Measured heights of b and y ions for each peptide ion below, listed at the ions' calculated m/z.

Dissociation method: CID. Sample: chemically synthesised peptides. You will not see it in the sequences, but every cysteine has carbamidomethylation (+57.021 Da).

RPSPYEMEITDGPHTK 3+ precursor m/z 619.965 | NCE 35
(248.160,8)[y2] (254.161,8)[b2]
(270.150,16)[y5++] (327.664,3)[y6++]
(341.193,4)[b3] (365.680,4)[b6++]
(378.188,10)[y7++] (385.219,5)[y3]
(431.200,15)[b7++] (434.730,16)[y8++]
(438.246,2)[b4] (482.272,16)[y4]
(495.721,61)[b8++] (499.251,6)[y9++]
(539.294,48)[y5] (552.263,36)[b9++]
(564.771,9)[y10++] (601.309,21)[b5]
(602.787,68)[b10++] (629.293,1)[y11++]
(654.321,44)[y6] (660.300,14)[b11++]
(688.811,13)[b12++] (710.824,2)[y12++]
(730.352,58)[b6] (737.338,21)[b13++]
(755.368,100)[y7] (759.351,5)[y13++]
(802.867,3)[y14++] (805.867,48)[b14++]
(851.393,14)[y15++] (856.391,20)[b15++]
(861.392,29)[b7] (868.452,37)[y8]
(990.435,67)[b8] (997.495,13)[y9]
(1103.519,12)[b9] (1128.535,3)[y10]
(1319.594,12)[b11]

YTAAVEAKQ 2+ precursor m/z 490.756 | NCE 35
(147.076,24)[y1] (238.129,4)[y4++]
(265.118,37)[b2] (275.171,11)[y2]
(287.663,4)[y5++] (323.182,4)[y6++]
(336.155,6)[b3] (346.208,20)[y3]
(358.701,4)[y7++] (407.193,28)[b4]
(409.224,11)[y8++] (417.721,31)[b8++]
(475.251,100)[y4] (506.261,22)[b5]
(574.320,48)[y5] (635.304,24)[b6]
(645.357,43)[y6] (706.341,22)[b7]
(716.394,98)[y7] (817.441,13)[y8]
(834.436,81)[b8]

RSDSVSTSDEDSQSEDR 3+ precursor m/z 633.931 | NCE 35
(244.140,4)[b2] (290.146,15)[y2]
(316.654,4)[b6++] (359.167,4)[b3]
(361.159,2)[y6++] (367.177,4)[b7++]
(410.693,6)[b8++] (418.673,8)[y7++]
(419.188,17)[y3] (446.199,6)[b4]
(468.207,12)[b9++] (483.194,8)[y8++]
(506.221,62)[y4] (532.728,25)[b10++]
(540.707,10)[y9++] (545.268,33)[b5]
(584.223,15)[y10++] (590.242,35)[b11++]
(678.263,12)[y12++] (697.787,54)[b13++]
(721.311,23)[y6] (727.797,6)[y13++]
(733.348,19)[b7] (741.303,21)[b14++]
(805.824,33)[b15++] (820.380,15)[b8]
(828.827,10)[y15++] (836.338,100)[y7]
(863.338,29)[b16++] (872.343,4)[y16++]
(935.406,15)[b9] (965.381,8)[y8]
(1064.449,8)[b10] (1080.408,10)[y9]
(1179.476,6)[b11]

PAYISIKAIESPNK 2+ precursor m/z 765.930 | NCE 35
(261.156,3)[y2] (332.160,20)[b3]
(358.208,12)[y3] (445.245,49)[b4]
(500.295,1)[y9++] (532.277,9)[b5]
(543.813,4)[b10++] (574.283,11)[y5]
(587.329,1)[b11++] (600.353,5)[y11++]
(635.856,2)[b12++] (645.361,5)[b6]
(681.885,35)[y12++] (687.367,18)[y6]
(692.877,6)[b13++] (717.404,14)[y13++]
(758.404,25)[y7] (773.456,3)[b7]
(844.493,13)[b8] (886.499,45)[y8]
(957.577,15)[b9] (999.583,20)[y9]
(1086.619,100)[b10] (1173.651,13)[b11]
(1199.699,18)[y11] (1270.704,1)[b12]
(1362.763,5)[y12] (1384.747,4)[b13]
(1433.800,1)[y13]

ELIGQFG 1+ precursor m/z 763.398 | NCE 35
(223.108,2)[y2] (243.134,2)[b2]
(351.166,3)[y3] (356.218,5)[b3]
(408.188,12)[y4] (413.239,2)[b4]
(521.272,25)[y5] (541.298,43)[b5]
(634.356,1)[y6] (688.366,100)[b6]

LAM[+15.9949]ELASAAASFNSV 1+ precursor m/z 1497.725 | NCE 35
(461.206,6)[b4] (466.230,2)[y4]
(553.262,2)[y5] (574.291,5)[b5]
(624.299,2)[y6] (645.328,8)[b6]
(695.336,5)[y7] (732.360,6)[b7]
(766.373,9)[y8] (803.397,27)[b8]
(853.405,17)[y9] (874.434,67)[b9]
(924.442,12)[y10] (945.471,80)[b10]
(1032.503,40)[b11] (1037.526,6)[y11]
(1166.569,2)[y12] (1179.571,19)[b12]
(1293.614,38)[b13] (1313.604,5)[y13]
(1380.646,100)[b14] (1384.641,1)[y14]

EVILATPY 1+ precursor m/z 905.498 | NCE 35
(279.134,3)[y2] (342.202,2)[b3]
(380.182,5)[y3] (451.219,2)[y4]
(455.286,3)[b4] (526.324,9)[b5]
(564.303,5)[y5] (627.371,100)[b6]
(677.387,3)[y6] (724.424,1)[b7]

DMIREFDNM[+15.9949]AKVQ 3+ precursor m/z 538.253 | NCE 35
(246.145,6)[y2] (247.075,15)[b2]
(296.660,4)[y5++] (353.681,15)[y6++]
(360.159,6)[b3] (374.240,11)[y3]
(396.689,6)[b6++] (411.195,11)[y7++]
(445.277,47)[y4] (454.203,9)[b7++]
(484.729,15)[y8++] (511.224,62)[b8++]
(516.260,21)[b4] (549.250,2)[y9++]
(584.742,40)[b9++] (592.312,11)[y5]
(620.260,17)[b10++] (627.301,30)[y10++]
(645.302,9)[b5] (684.308,87)[b11++]
(706.355,9)[y6] (733.842,100)[b12++]
(749.363,4)[y12++] (792.371,6)[b6]
(821.382,2)[y7] (907.398,6)[b7]
(1021.441,2)[b8]